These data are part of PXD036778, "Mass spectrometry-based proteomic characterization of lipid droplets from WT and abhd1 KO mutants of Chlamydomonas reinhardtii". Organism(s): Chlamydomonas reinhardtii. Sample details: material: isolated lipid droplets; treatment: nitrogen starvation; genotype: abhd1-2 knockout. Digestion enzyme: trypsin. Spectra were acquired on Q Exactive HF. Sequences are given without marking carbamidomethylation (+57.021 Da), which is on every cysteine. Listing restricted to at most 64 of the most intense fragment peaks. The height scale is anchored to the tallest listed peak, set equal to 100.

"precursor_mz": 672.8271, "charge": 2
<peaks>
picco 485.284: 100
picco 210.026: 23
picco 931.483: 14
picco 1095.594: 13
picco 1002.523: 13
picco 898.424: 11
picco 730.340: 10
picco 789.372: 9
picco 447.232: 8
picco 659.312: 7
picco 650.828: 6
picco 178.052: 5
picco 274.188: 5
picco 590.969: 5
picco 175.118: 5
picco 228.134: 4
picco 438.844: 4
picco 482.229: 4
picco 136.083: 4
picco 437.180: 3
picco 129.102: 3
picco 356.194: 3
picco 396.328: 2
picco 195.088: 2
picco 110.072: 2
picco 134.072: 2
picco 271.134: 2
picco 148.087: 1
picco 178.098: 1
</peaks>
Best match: [+42.0106]-VETSRAPDGTNR
Probability: 0.90
Modified residues: acetylation on the N-terminus
Calculated mass: 1343.6430 Da
Intensity explained: 16%
Bonds covered: 5 of 11
From protein: Glycerol-3-phosphate acyltransferase (CHLRE_06g273250v5, H9CTH0)
Residues: 2-13
Observed mass: 1343.640 Da
Order not shown by the fragments: V1-E2, T3-R5, P7-D8, G9-N11
Explained peaks:
898.424 b8
730.340 y7
447.232 y4
659.312 y6
175.118 y1
271.134 b2